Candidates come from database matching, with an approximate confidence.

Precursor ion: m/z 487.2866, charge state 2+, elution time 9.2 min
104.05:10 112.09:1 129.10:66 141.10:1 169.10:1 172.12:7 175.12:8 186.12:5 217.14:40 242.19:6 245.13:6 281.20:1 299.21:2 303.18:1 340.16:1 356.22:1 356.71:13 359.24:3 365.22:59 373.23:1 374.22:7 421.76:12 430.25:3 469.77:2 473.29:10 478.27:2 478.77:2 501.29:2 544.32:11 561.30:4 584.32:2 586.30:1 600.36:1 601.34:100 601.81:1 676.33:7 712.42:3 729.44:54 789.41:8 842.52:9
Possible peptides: {"MLKGAVAQR": "99%"}
Elemental formula: C41H76N14O11S
Calculated mass: 972.5539 Da
Explained intensity: 78%
Cleavages seen: 8 of 8
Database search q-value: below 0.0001
Protein match: ATP synthase subunit delta (atpH, A0A1M6HNW3)
Protein positions: 1-9
Measured neutral mass: 972.559 Da
Stretches of unproven order: none
Fragment annotation: immonium M 104.05, immonium R-NH3 112.09, y1 175.12, int KG 186.12, a2 217.14, int LK 242.19, b2 245.13, int LKG 299.21, y2 303.18, y7-NH3^2+ 356.71, y7^2+ 365.22, b3 373.23, y3 374.22, y8^2+ 421.76, b4 430.25, y4 473.29, precursor-NH3^2+ 478.77, b5 501.29, y5 544.32, y6-NH3 584.32, b6 600.36, y6 601.34, y7-NH3 712.42, y7 729.44, y8 842.52

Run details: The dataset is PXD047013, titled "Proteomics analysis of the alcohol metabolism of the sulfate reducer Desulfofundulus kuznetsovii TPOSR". The sample was obtained from Desulfofundulus sp. TPOSR. Recorded for this sample: strain: TPOSR (DSM 110707); genome: GCF_011393055.1; material: cells; treatment: lactate (20 mM) as electron donor; time: mid-exponential phase. Proteins were proteolysed with trypsin. These are HCD spectra acquired on Orbitrap Exploris 480.